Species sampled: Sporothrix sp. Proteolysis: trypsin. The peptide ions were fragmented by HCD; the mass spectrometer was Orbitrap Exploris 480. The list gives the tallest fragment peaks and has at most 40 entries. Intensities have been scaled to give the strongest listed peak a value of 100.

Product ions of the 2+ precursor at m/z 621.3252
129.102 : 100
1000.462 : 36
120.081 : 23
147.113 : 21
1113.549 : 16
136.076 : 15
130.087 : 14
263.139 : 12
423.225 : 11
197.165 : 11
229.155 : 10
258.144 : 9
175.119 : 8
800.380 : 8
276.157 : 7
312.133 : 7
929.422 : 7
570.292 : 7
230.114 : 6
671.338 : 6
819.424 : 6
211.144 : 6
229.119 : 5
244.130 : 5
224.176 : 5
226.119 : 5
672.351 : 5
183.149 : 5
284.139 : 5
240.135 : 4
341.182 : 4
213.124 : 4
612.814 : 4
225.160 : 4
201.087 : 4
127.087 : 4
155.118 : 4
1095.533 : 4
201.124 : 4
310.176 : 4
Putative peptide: KLAEETFFEK
Chance of being right: 0.99
Modifications: none
Formula: C58H88N12O18
Calculated monoisotopic mass: 1240.6340 Da
Precursor mass error: +1.5 ppm
Matched intensity: 70%
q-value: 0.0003
Protein: Calnexin (SEUCBS140593_006970, A0ABP0C9B1)
Fragment assignments:
129.102 : 100 "y1-H2O"
1000.462 : 36 "y8"
120.081 : 23 "imm F"
147.113 : 21 "y1"
1113.549 : 16 "y9"
136.076 : 15 "?"
130.087 : 14 "y1-NH3"
263.139 : 12 "?"
423.225 : 11 "y3"
197.165 : 11 "?"
229.155 : 10 "?"
258.144 : 9 "y2-H2O"
175.119 : 8 "?"
800.380 : 8 "y6"
276.157 : 7 "y2"
312.133 : 7 "?"
929.422 : 7 "y7"
570.292 : 7 "y4"
230.114 : 6 "?"
671.338 : 6 "y5"
819.424 : 6 "b7"
211.144 : 6 "?"
229.119 : 5 "?"
244.130 : 5 "?"
224.176 : 5 "b2-H2O"
226.119 : 5 "?"
672.351 : 5 "b6"
183.149 : 5 "?"
284.139 : 5 "?"
240.135 : 4 "?"
341.182 : 4 "?"
213.124 : 4 "?"
612.814 : 4 "parent-NH3²⁺"
225.160 : 4 "b2-NH3"
201.087 : 4 "internal AE"
127.087 : 4 "?"
155.118 : 4 "?"
1095.533 : 4 "b9"
201.124 : 4 "?"
310.176 : 4 "?"